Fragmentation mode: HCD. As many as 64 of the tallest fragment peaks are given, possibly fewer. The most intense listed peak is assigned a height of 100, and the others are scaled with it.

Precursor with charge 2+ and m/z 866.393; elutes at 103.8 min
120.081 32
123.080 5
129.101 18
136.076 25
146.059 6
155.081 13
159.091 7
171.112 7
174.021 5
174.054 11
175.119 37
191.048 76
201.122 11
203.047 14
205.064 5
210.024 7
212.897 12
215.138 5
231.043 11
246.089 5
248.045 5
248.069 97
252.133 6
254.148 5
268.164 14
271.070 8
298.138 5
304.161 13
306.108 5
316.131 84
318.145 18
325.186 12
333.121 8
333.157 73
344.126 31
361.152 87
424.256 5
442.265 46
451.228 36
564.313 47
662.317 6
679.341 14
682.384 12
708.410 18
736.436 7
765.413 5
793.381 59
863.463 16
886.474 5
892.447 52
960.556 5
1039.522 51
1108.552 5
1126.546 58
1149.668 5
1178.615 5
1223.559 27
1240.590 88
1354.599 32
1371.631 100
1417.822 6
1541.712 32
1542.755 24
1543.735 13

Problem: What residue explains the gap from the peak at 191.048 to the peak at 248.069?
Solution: The step is 57.021; glycine (G) has residue mass 57.021 and matches it.

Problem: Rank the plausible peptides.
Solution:
1) [+43.0058]-M[+15.9949]GIMNSFVNDIFER - high, 99%

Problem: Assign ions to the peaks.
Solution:
1371.63 y11
248.07 b2
1240.59 y10
361.15 b3
191.05 b1
333.16 a3
793.38 y6
1126.55 y9
892.45 y7
1039.52 y8
564.31 y4
175.12 y1
451.23 y3
1354.60 y11-NH3
120.08 F immonium
1223.56 y10-NH3
679.34 y5
304.16 y2
333.12 internal-MNS
171.11 internal-GI
662.32 y5-NH3
246.09 internal-MN

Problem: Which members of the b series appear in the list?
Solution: b1, b2 and b3.

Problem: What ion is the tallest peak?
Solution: m/z 1371.631, ion y11, the last 11 residues (MNSFVNDIFER), charge 1+.

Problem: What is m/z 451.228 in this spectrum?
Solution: The ion y3 accounts for m/z 451.228: the last 3 residues (FER), charge 1+.